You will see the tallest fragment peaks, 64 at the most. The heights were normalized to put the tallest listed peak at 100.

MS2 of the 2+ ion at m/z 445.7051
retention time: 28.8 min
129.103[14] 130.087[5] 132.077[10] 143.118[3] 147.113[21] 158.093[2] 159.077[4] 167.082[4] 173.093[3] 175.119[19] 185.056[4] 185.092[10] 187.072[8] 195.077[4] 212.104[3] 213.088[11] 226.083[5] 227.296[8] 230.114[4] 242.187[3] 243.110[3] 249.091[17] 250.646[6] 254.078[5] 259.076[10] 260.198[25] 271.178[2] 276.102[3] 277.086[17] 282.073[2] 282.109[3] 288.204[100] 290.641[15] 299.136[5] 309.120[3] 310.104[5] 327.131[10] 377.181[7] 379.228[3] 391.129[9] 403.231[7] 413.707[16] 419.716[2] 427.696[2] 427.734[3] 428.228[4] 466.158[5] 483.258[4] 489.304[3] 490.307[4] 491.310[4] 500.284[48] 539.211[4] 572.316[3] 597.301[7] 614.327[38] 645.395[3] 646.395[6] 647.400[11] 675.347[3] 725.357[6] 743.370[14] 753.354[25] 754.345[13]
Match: M[Oxidation]ENPDLR
Confidence: secure
Formula: C35H59N11O14S; Monoisotopic mass: 889.3964 Da; Precursor neutral mass: 889.396 Da; Order taken from the database: none
Marked peaks:
129.103[14](?) 130.087[5](?) 132.077[10](?) 143.118[3](?) 147.113[21](?) 158.093[2](y1-NH3) 159.077[4](?) 167.082[4](?) 173.093[3](?) 175.119[19](y1) 185.056[4](?) 185.092[10](?) 187.072[8](?) 195.077[4](?) 212.104[3](internal NP) 213.088[11](b2-CH4SO) 226.083[5](?) 227.296[8](?) 230.114[4](?) 242.187[3](?) 243.110[3](?) 249.091[17](a2) 250.646[6](y4²⁺) 254.078[5](?) 259.076[10](b2-H2O) 260.198[25](?) 271.178[2](y2-NH3) 276.102[3](?) 277.086[17](b2) 282.073[2](?) 282.109[3](?) 288.204[100](y2) 290.641[15](?) 299.136[5](?) 309.120[3](?) 310.104[5](?) 327.131[10](b3-CH4SO) 377.181[7](?) 379.228[3](?) 391.129[9](b3) 403.231[7](y3) 413.707[16](parent-CH4SO²⁺) 419.716[2](?) 427.696[2](?) 427.734[3](?) 428.228[4](?) 466.158[5](?) 483.258[4](y4-NH3) 489.304[3](?) 490.307[4](?) 491.310[4](?) 500.284[48](y4) 539.211[4](b5-CH4SO) 572.316[3](?) 597.301[7](y5-NH3) 614.327[38](y5) 645.395[3](?) 646.395[6](?) 647.400[11](?) 675.347[3](?) 725.357[6](y6-H2O) 743.370[14](y6) 753.354[25](?) 754.345[13](?)

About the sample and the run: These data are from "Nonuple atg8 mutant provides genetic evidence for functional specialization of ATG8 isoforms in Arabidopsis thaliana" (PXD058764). Source species: Arabidopsis thaliana. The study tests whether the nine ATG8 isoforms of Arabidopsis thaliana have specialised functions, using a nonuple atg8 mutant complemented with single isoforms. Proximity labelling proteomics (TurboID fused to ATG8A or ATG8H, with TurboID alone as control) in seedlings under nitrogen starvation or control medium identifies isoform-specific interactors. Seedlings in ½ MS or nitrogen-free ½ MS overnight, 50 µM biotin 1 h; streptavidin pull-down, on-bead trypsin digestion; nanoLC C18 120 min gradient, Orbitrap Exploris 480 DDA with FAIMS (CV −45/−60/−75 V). Experimental condition: strain: Col-0; material: seedlings, 7-day-old; extract: streptavidin pull-down of biotinylated proteins, on-bead trypsin digest. The protease here was trypsin. Instrument and fragmentation method: Orbitrap Exploris 480, HCD.